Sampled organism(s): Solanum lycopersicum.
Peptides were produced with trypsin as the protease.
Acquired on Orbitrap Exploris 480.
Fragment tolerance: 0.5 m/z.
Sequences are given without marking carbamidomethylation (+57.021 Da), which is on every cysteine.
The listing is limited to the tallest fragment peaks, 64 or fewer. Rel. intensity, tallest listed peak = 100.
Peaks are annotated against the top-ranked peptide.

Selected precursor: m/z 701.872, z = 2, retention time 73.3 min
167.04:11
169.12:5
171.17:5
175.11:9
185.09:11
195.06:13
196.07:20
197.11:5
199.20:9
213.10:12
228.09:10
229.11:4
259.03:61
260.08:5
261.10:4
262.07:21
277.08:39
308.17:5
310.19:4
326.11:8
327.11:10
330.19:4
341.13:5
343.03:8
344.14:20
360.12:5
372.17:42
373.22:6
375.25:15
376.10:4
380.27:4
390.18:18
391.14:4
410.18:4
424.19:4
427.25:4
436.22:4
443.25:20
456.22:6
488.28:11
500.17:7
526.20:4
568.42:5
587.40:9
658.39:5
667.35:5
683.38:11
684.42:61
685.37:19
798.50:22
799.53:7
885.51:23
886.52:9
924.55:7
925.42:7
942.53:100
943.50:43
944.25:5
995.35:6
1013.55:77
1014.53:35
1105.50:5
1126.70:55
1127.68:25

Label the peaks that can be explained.
y1 (175.11), y2 (262.07), y3 (375.25), y4 (488.28), y5 (587.40), y6 (684.42), y7 (798.50), y8 (885.51), y9 (942.53), y10 (1013.55), y11 (1126.70), b2 (277.08), b3 (390.18), y6-NH3 (667.35), y9-H2O (924.55), y9-NH3 (925.42), b2-H2O (259.03), b3-H2O (372.17), b5-H2O (500.17), b4-H2O or y8++ (443.25), b3-H2O isotope (373.22), y3 isotope (376.10), b3 isotope (391.14), y6 isotope (685.37), y7 isotope (799.53), y8 isotope (886.52), y9 isotope (943.50), y10 isotope (1014.53), y11 isotope (1127.68)

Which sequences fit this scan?
EM[Oxidation]LAGSNPVLISR, very high, 99%

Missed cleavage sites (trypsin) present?
None.

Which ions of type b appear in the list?
b2 and b3.